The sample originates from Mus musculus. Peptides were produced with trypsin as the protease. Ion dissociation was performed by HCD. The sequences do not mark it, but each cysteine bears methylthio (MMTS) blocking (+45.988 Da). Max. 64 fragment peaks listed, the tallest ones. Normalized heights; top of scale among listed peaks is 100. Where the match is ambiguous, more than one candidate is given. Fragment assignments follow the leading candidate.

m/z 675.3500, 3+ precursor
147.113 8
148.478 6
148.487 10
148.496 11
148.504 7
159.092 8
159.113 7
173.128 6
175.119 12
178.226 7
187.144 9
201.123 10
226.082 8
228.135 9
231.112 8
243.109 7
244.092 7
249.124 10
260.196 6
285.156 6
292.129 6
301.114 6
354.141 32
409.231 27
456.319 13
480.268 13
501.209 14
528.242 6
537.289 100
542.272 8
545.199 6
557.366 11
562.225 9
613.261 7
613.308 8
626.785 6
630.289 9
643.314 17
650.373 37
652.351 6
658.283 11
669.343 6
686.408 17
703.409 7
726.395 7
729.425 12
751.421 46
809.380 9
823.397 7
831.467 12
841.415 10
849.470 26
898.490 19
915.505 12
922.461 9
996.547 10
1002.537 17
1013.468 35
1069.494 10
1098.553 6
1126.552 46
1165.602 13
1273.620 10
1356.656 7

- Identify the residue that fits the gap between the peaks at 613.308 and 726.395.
  The observed gap, 113.087, agrees with the residue mass of leucine or isoleucine (L/I), 113.084.

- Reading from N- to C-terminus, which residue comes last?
  Arginine, symbol R.

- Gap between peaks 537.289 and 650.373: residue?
  Delta = 113.084; match: leucine or isoleucine (L/I) (residue mass 113.084).

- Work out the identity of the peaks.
  175.12 [y1] | 409.23 [y3] | 480.27 [y4] | 537.29 [y5] | 650.37 [y6] | 751.42 [y7] | 898.49 [y8] | 292.13 [b3] | 542.27 [b5] | 613.31 [b6] | 726.40 [b7] | 841.42 [b8] | 1013.47 [b10] | 1126.55 [b11] | 1273.62 [b12] | 1165.60 [y11-H2O] | 1356.66 [b13-H2O] | 1098.55 [a11] | 669.34 [parent-H2O+++] | 231.11 [internal FT-H2O] | 249.12 [internal FT]

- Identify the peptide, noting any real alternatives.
  GAYIHALDN[Deamidated]GLFTLGAPHR
Match confidence: 0.95
Competing matches: none found

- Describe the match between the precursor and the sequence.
  The error is +0.3 ppm, given a calculated m/z of 675.3498.

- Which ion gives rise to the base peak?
  m/z 537.289 = y5; the last 5 residues (GAPHR), charge 1+.

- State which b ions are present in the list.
  b3, b5, b6, b7, b8, b10, b11 and b12.